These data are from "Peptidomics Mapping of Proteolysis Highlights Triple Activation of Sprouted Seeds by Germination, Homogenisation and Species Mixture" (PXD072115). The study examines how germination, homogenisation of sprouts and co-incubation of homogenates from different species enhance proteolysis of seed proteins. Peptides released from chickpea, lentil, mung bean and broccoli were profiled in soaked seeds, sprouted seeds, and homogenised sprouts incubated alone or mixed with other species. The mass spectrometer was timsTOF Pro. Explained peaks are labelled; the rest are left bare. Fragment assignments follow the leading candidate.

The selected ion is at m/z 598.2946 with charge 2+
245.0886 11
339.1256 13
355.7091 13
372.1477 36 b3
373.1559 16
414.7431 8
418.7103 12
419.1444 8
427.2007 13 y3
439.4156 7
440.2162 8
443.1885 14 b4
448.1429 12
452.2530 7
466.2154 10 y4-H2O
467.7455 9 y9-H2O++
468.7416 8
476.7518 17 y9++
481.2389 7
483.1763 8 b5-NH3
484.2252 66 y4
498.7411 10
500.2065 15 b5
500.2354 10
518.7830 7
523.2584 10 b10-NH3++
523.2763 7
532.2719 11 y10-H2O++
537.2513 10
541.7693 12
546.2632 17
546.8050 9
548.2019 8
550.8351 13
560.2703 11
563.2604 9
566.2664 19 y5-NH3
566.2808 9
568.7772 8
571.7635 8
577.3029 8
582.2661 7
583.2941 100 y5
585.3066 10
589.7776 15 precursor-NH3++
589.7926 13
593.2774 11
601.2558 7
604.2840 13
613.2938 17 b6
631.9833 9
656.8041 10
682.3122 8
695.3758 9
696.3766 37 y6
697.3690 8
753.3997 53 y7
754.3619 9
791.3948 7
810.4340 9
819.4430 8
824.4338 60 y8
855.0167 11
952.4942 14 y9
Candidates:
  NEQAGIVGHRD - very strong, 99%
Precursor mass error: +0.4 ppm; Matched intensity: 55%; Backbone bonds with an ion: 7 of 10; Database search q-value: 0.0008; Protein: Late embryogenesis abundant protein D-34-like (LOC101515330, A0A1S2XYX3); Species: Cicer arietinum; Order not fixed by the main ion series: N1-E2, H9-D11